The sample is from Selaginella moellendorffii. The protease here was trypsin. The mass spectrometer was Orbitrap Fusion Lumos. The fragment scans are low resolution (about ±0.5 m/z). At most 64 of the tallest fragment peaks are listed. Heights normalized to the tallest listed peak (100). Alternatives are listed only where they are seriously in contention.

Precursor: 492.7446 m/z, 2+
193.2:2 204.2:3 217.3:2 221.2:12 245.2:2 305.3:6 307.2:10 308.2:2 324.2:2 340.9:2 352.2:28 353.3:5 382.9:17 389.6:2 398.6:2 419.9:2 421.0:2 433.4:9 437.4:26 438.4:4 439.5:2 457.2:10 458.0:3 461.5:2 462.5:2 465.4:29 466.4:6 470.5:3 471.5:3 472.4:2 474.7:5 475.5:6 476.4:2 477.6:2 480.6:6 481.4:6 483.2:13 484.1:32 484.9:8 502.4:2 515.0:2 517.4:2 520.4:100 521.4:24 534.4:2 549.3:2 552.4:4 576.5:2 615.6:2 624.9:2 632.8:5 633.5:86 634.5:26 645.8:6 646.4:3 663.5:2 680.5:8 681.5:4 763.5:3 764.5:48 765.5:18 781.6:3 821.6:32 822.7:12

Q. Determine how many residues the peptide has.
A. It has 9 residues.

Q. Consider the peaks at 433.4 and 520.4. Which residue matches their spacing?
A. Between the peaks lies a gap of 87.0, matching serine (S), for which the residue mass is 87.0.

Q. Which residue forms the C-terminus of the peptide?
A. It is lysine (K).

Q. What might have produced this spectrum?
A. YGMISQTGK (99%)

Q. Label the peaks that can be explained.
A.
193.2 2 a2
204.2 3 y2
217.3 2 unassigned
221.2 12 b2
245.2 2 unassigned
305.3 6 y3
307.2 10 unassigned
308.2 2 unassigned
324.2 2 a3
340.9 2 unassigned
352.2 28 b3
353.3 5 b3 isotope
382.9 17 y7++
389.6 2 unassigned
398.6 2 unassigned
419.9 2 unassigned
421.0 2 unassigned
433.4 9 y4
437.4 26 a4
438.4 4 unassigned
439.5 2 unassigned
457.2 10 unassigned
458.0 3 unassigned
461.5 2 unassigned
462.5 2 unassigned
465.4 29 b4
466.4 6 b4 isotope
470.5 3 unassigned
471.5 3 unassigned
472.4 2 unassigned
474.7 5 unassigned
475.5 6 unassigned
476.4 2 unassigned
477.6 2 unassigned
480.6 6 unassigned
481.4 6 unassigned
483.2 13 unassigned
484.1 32 parent-H2O++
484.9 8 unassigned
502.4 2 y5-H2O
515.0 2 unassigned
517.4 2 unassigned
520.4 100 y5
521.4 24 y5 isotope
534.4 2 unassigned
549.3 2 unassigned
552.4 4 b5
576.5 2 unassigned
615.6 2 unassigned
624.9 2 unassigned
632.8 5 unassigned
633.5 86 y6
634.5 26 y6 isotope
645.8 6 unassigned
646.4 3 unassigned
663.5 2 unassigned
680.5 8 b6
681.5 4 b6 isotope
763.5 3 b7-H2O
764.5 48 y7
765.5 18 y7 isotope
781.6 3 b7
821.6 32 y8
822.7 12 y8 isotope

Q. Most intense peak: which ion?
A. m/z 520.4 corresponds to y5, i.e. the last 5 residues (SQTGK), charge 1+.

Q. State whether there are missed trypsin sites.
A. Zero.

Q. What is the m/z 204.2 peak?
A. The annotation at m/z 204.2 is y2, which stands for the last 2 residues (GK), charge 1+.